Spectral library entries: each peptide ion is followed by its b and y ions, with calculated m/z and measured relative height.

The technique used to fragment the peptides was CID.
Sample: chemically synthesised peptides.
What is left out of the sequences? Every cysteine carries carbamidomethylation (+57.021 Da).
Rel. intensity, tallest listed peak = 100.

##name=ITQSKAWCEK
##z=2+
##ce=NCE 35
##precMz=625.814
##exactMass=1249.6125
m/z, Rel. Int., Annotation
215.139, 5, b2
276.155, 6, y2
315.184, 1, b6^2
343.198, 2, b3
347.155, 2, y5^2
411.202, 2, y6^2
430.230, 9, b4
436.186, 21, y3
454.718, 2, y7^2
488.239, 1, b8^2
518.748, 30, y8^2
552.761, 5, b9^2
558.325, 10, b5
569.271, 100, y9^2
622.265, 1, y4
629.362, 1, b6
693.302, 72, y5
815.441, 11, b7
821.397, 24, y6
908.429, 53, y7
975.472, 8, b8
1036.488, 22, y8
1104.514, 12, b9
1137.536, 2, y9

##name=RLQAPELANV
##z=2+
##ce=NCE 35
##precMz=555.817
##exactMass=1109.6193
m/z, Rel. Int., Annotation
232.129, 12, y2
270.192, 1, b2
303.166, 4, y3
348.195, 1, b6^2
398.251, 11, b3
404.737, 11, b7^2
416.250, 6, y4
440.256, 28, b8^2
469.288, 18, b4
497.277, 100, b9^2
545.293, 2, y5
566.341, 1, b5
642.346, 13, y6
695.383, 9, b6
713.383, 4, y7
808.468, 18, b7
841.441, 1, y8
879.505, 38, b8
954.525, 1, y9
993.548, 5, b9

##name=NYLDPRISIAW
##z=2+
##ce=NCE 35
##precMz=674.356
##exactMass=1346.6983
m/z, Rel. Int., Annotation
205.097, 9, y1
276.134, 18, y2
278.114, 30, b2
373.221, 5, y6^2
380.193, 1, b6^2
389.218, 2, y3
391.198, 43, b3
421.748, 1, y7^2
476.250, 2, y4
479.261, 1, y8^2
480.251, 1, b8^2
506.225, 38, b4
535.803, 7, y9^2
536.793, 4, b9^2
572.311, 35, b10^2
589.334, 3, y5
603.277, 2, b5
617.335, 11, y10^2
745.436, 1, y6
759.378, 4, b6
842.488, 100, y7
872.462, 5, b7
957.515, 57, y8
959.495, 8, b8
1070.599, 64, y9
1072.579, 36, b9
1143.616, 36, b10
1233.663, 1, y10

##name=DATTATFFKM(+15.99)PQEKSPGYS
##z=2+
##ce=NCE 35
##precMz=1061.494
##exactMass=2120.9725
m/z, Rel. Int., Annotation
326.135, 1, y3
389.167, 2, b4
423.187, 53, y4
460.204, 4, b5
492.245, 7, b9^2
510.219, 33, y5
561.251, 5, b6
570.255, 10, y10^2
614.289, 1, b11^2
634.303, 2, y11^2
638.314, 21, y6
678.319, 1, b12^2
708.320, 9, b7
742.840, 6, b13^2
767.357, 13, y7
781.371, 6, y13^2
806.887, 4, b14^2
831.895, 24, y14^2
850.403, 51, b15^2
855.388, 24, b8
867.414, 9, y15^2
895.416, 5, y8
917.938, 16, y16^2
927.441, 9, b17^2
968.461, 18, y17^2
983.483, 15, b9
992.468, 100, y9
1003.980, 53, y18^2
1008.972, 70, b18^2
1130.519, 68, b10
1139.504, 43, y10
1227.571, 3, b11
1267.599, 21, y11
1355.630, 16, b12
1414.667, 30, y12
1484.673, 27, b13
1561.736, 16, y13
1612.768, 51, b14
1662.783, 12, y14
1699.800, 33, b15
1733.820, 2, y15
1834.868, 1, y16
1853.874, 1, b17

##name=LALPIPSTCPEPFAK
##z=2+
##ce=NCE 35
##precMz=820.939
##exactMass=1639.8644
m/z, Rel. Int., Annotation
298.213, 1, b3
365.218, 1, y3
395.265, 9, b4
462.271, 4, y4
475.226, 1, y8^2
508.349, 14, b5
518.742, 1, y9^2
567.268, 54, y10^2
591.314, 1, y5
605.402, 1, b6
623.810, 1, y11^2
672.337, 100, y12^2
688.366, 6, y6
692.434, 1, b7
728.879, 43, y13^2
764.397, 1, y14^2
793.482, 2, b8
848.397, 3, y7
949.445, 2, y8
953.512, 2, b9
1036.477, 2, y9
1050.565, 1, b10
1133.530, 88, y10
1179.608, 3, b11
1246.614, 2, y11
1276.661, 1, b12
1343.666, 21, y12
1423.729, 1, b13
1456.750, 1, y13
1494.766, 1, b14

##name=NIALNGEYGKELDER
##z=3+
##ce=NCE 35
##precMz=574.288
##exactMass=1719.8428
m/z, Rel. Int., Annotation
175.119, 1, y1
210.098, 1, y3^2
228.134, 9, b2
299.171, 7, b3
304.162, 7, y2
331.161, 1, y5^2
395.209, 1, y6^2
412.255, 3, b4
419.188, 1, y3
505.251, 2, y8^2
526.298, 2, b5
530.775, 4, b10^2
532.273, 2, y4
569.772, 1, y9^2
583.320, 1, b6
595.296, 1, b11^2
598.283, 3, y10^2
651.838, 1, b12^2
655.305, 16, y11^2
661.315, 2, y5
709.352, 5, b13^2
711.847, 35, y12^2
712.362, 35, b7
747.365, 100, y13^2
773.873, 1, b14^2
789.410, 1, y6
803.907, 1, y14^2
846.432, 1, y7
875.426, 1, b8
932.447, 1, b9
1009.495, 1, y8
1060.542, 1, b10
1138.537, 1, y9
1189.585, 1, b11
1195.559, 1, y10
1309.602, 1, y11

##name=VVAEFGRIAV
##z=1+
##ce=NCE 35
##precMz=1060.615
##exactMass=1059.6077
m/z, Rel. Int., Annotation
399.224, 3, b4
458.309, 2, y4
515.330, 2, y5
546.292, 4, b5
603.314, 1, b6
662.398, 71, y6
759.415, 47, b7
791.441, 3, y7
862.478, 4, y8
872.499, 13, b8
943.536, 24, b9
961.547, 100, y9

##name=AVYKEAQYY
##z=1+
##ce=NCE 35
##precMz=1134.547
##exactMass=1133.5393
m/z, Rel. Int., Annotation
334.176, 1, b3
345.145, 1, y2
462.271, 4, b4
473.203, 1, y3
544.240, 1, y4
591.314, 20, b5
662.351, 25, b6
673.283, 1, y5
790.409, 41, b7
801.378, 14, y6
953.473, 100, b8
964.441, 22, y7
1063.510, 1, y8

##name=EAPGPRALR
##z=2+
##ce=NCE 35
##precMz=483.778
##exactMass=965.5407
m/z, Rel. Int., Annotation
175.119, 7, y1
201.087, 1, b2
258.174, 1, y4^2
288.203, 1, y2
298.140, 1, b3
306.701, 1, y5^2
335.211, 1, y6^2
340.180, 1, b7^2
359.240, 2, y3
383.738, 32, y7^2
396.722, 1, b8^2
419.256, 100, y8^2
515.341, 1, y4
608.315, 1, b6
612.394, 1, y5
669.415, 1, y6
679.352, 1, b7
766.468, 1, y7
792.436, 10, b8
837.505, 1, y8

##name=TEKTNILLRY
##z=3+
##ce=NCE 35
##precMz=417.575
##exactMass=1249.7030
m/z, Rel. Int., Annotation
180.100, 1, b3^2
182.081, 9, y1
226.137, 2, y3^2
231.098, 5, b2
282.679, 19, y4^2
287.645, 1, b5^2
338.182, 6, y2
339.221, 4, y5^2
344.187, 26, b6^2
359.193, 1, b3
396.242, 1, y6^2
400.729, 33, b7^2
451.266, 100, y3
457.271, 3, b8^2
460.240, 1, b4
510.814, 28, y8^2
535.322, 5, b9^2
564.350, 67, y4
574.283, 16, b5
575.335, 15, y9^2
677.434, 2, y5
687.367, 39, b6
791.477, 1, y6
800.451, 1, b7
892.525, 1, y7